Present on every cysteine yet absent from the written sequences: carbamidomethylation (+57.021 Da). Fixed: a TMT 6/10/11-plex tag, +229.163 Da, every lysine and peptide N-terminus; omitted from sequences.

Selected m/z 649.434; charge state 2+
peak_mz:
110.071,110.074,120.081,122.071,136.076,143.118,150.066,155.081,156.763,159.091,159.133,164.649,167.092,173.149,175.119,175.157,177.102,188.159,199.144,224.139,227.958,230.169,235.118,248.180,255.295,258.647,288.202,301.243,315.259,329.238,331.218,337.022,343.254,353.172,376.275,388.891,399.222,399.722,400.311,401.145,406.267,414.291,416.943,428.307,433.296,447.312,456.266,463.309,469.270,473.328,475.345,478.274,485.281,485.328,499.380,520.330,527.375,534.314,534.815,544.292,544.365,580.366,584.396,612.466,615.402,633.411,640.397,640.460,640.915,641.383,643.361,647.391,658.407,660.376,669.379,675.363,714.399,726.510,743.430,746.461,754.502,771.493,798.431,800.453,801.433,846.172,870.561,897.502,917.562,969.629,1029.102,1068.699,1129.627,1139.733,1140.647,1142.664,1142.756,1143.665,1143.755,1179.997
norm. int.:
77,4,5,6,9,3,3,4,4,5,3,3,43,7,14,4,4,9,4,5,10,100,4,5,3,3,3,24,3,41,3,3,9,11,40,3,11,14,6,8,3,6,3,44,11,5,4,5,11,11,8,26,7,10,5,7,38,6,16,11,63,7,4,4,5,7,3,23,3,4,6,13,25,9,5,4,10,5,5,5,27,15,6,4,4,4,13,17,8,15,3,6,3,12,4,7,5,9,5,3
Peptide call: VVVLNPAK (high)
Mods: only the fixed ones | Calculated monoisotopic mass: 1296.8535 Da | Intensity explained: 44% | Bond coverage: 7 of 7 | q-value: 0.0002 | Protein's organism: Drosophila melanogaster | Order not fixed by the main ion series: none
Fragment matches:
y1	376.275
y2	447.312
y3	544.365
y4	658.407
y5	771.493
y6	870.561
y7	969.629
b1	329.238
b2	428.307
b3	527.375
b4	640.460
b5	754.502
y4-H2O	640.397
y4-NH3	641.383
a1	301.243
a2	400.311
a3	499.380
a4	612.466
a5	726.510
precursor-NH3++	640.915
intact tag	230.169

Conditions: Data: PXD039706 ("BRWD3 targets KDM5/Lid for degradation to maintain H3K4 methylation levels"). The sample is from Drosophila melanogaster. Experimental condition: material: embryos; time: 18-24 h after egg laying; extract: anti-HA immunoprecipitation; mixed conditions: BRWD3-HA IP and Oregon-R control IP, 3 replicates each. Proteins were proteolysed with trypsin. Which instrument and fragmentation? Orbitrap Fusion and HCD.